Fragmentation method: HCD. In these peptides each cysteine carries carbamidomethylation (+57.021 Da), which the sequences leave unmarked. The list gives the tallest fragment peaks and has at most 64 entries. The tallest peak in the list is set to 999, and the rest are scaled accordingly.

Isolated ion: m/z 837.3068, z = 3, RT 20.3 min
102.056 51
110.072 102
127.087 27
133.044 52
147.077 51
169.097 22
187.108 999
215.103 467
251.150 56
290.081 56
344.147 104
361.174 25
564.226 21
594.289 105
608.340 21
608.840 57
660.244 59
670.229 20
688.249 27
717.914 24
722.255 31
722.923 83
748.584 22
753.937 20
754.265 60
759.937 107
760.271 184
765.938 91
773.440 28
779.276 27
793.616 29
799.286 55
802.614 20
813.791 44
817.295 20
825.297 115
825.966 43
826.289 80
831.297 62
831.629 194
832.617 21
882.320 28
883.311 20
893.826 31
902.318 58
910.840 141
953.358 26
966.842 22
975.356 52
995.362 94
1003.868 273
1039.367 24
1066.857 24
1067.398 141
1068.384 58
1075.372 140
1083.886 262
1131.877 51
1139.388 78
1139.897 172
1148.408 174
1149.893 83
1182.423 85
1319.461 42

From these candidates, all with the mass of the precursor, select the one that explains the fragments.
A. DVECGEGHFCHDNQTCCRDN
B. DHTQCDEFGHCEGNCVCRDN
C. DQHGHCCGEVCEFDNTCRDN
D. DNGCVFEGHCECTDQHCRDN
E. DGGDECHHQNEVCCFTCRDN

A = DVECGEGHFCHDNQTCCRDN. Looking at matched b and y ions, we get 19 for A, 1 for B, 1 for C, 1 for D and 1 for E.

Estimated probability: 99%
Peaks accounted for:
m/z 102.06: E immonium
m/z 110.07: H immonium
m/z 133.04: C(cam) immonium
m/z 187.11: a2
m/z 215.10: b2
m/z 290.08: int. EC
m/z 344.15: b3
m/z 564.23: y4
m/z 660.24: y10++
m/z 722.26: b12++
m/z 722.92: y17+++
m/z 765.94: y18+++
m/z 779.28: b13++
m/z 813.79: y12++
m/z 825.30: y6
m/z 831.30: p-H2O+++
m/z 831.63: p-NH3+++
m/z 882.32: y13++
m/z 893.83: b15++
m/z 902.32: y14-NH3++
m/z 910.84: y14++
m/z 953.36: y7
m/z 966.84: y15-NH3++
m/z 975.36: y15++
m/z 995.36: y16-NH3++
m/z 1003.87: y16++
m/z 1067.40: y8
m/z 1075.37: y17-NH3++
m/z 1083.89: y17++
m/z 1139.39: y18-H2O++
m/z 1139.90: y18-NH3++
m/z 1148.41: y18++
m/z 1182.42: y9
m/z 1319.46: y10